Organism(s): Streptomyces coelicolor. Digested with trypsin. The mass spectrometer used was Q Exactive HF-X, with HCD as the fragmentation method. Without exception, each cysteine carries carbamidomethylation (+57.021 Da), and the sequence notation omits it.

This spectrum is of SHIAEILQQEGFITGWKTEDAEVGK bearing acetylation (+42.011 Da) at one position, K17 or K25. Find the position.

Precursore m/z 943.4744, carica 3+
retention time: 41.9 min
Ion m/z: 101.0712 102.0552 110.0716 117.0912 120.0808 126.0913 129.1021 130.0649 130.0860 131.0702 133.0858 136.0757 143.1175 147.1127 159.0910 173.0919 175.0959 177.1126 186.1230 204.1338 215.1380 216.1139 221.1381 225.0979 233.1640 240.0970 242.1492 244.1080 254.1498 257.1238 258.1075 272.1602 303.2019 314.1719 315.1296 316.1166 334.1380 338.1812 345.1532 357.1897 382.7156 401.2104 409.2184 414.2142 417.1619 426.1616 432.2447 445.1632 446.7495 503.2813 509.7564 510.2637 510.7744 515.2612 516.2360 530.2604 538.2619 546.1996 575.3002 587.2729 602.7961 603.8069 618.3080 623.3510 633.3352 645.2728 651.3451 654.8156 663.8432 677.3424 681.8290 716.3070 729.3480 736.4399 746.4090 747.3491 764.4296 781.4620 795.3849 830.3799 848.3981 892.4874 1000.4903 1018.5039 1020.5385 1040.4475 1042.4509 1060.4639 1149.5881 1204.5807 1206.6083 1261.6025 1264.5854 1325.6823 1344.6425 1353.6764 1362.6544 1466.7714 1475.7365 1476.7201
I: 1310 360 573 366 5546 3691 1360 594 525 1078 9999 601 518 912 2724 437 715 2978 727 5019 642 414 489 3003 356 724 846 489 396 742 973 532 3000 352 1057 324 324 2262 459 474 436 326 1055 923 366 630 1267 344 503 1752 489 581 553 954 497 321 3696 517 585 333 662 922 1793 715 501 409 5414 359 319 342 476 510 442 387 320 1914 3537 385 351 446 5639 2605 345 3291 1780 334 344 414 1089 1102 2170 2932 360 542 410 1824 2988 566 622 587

Supporting ion data: y2 at 204.1338, y3 at 303.2019 and y8 at 848.3981. Fit: K17, not K25. With the modification at K17, the peptide reads SHIAEILQQEGFITGWK(+42.01)TEDAEVGK.

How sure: confident
Peak annotations: 147.1127 [y1]; 204.1338 [y2]; 303.2019 [y3]; 432.2447 [y4]; 503.2813 [y5]; 618.3080 [y6]; 747.3491 [y7]; 848.3981 [y8]; 1018.5039 [y9]; 509.7564 [y9++]; 1204.5807 [y10]; 602.7961 [y10++]; 1261.6025 [y11]; 1362.6544 [y12]; 681.8290 [y12++]; 1475.7365 [y13]; 225.0979 [b2]; 338.1812 [b3]; 409.2184 [b4]; 538.2619 [b5]; 651.3451 [b6]; 764.4296 [b7]; 382.7156 [b7++]; 892.4874 [b8]; 446.7495 [b8++]; 1020.5385 [b9]; 510.7744 [b9++]; 1149.5881 [b10]; 575.3002 [b10++]; 1206.6083 [b11]; 603.8069 [b11++]; 1353.6764 [b12]; 677.3424 [b12++]; 1466.7714 [b13]; 129.1021 [y1-H2O]; 130.0860 [y1-NH3]; 186.1230 [y2-H2O]; 830.3799 [y8-H2O]; 1000.4903 [y9-H2O]; 1344.6425 [y12-H2O]; 633.3352 [b6-H2O]; 510.2637 [a5]; 623.3510 [a6]; 1325.6823 [a12]; 215.1380 [int IT]; 216.1139 [int GW-CO]; 240.0970 [int QE-H2O]; 242.1492 [int LQ]; 244.1080 [int GW]; 254.1498 [int K(+42.01)T-H2O]; 257.1238 [int QQ]; 258.1075 [int QE]; 272.1602 [int K(+42.01)T]; 314.1719 [int IAE]; 315.1296 [int QEG]; 334.1380 [int EGF]; 345.1532 [int TGW]; 357.1897 [int WK(+42.01)]; 414.2142 [int GWK(+42.01)]; 417.1619 [int TEDA]; 515.2612 [int TGWK(+42.01)]; 101.0712 [imm. Q]; 102.0552 [imm. E]; 110.0716 [imm. H]; 120.0808 [imm. F]; 126.0913 [imm. K(ac)-NH3]; 143.1175 [imm. K(ac)]; 159.0910 [imm. W]